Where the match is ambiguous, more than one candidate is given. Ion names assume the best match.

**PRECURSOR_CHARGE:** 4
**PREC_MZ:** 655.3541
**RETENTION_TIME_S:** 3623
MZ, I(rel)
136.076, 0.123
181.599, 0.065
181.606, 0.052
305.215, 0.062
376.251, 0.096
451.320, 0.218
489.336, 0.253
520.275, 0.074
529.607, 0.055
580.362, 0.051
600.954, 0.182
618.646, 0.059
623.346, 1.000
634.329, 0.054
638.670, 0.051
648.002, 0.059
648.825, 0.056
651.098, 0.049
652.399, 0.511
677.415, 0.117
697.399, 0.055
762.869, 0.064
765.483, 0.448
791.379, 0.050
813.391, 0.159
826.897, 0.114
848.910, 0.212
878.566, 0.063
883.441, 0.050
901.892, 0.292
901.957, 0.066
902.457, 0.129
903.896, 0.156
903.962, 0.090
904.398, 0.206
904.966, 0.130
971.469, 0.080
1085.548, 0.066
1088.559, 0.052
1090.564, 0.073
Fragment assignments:
- 451.320: y1
- 580.362: y2
- 677.415: y3
- 648.825: y8 2+
- 376.251: b1
- 489.336: b2
- 652.399: b3
- 765.483: b4
- 878.566: b5
- 826.897: y12-NH3 2+
- 651.098: precursor-NH3 4+
- 136.076: imm(Y)
- 305.215: whole tag
Matches:
  [TMTpro]-ALYLIATNGTPELQNPEK[TMTpro], carrying a calcium ion in place of two protons (+37.947 Da) at an undetermined site - very likely, 90%
Neutral mass: 2617.387 Da

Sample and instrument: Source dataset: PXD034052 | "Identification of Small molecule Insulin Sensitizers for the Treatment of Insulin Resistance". This sample is of Mus musculus origin. Experimental condition: multiplex: pooled TMTpro-16plex channels of mixed experimental conditions. Digestion was done with trypsin. Which instrument and fragmentation? Orbitrap Eclipse and HCD.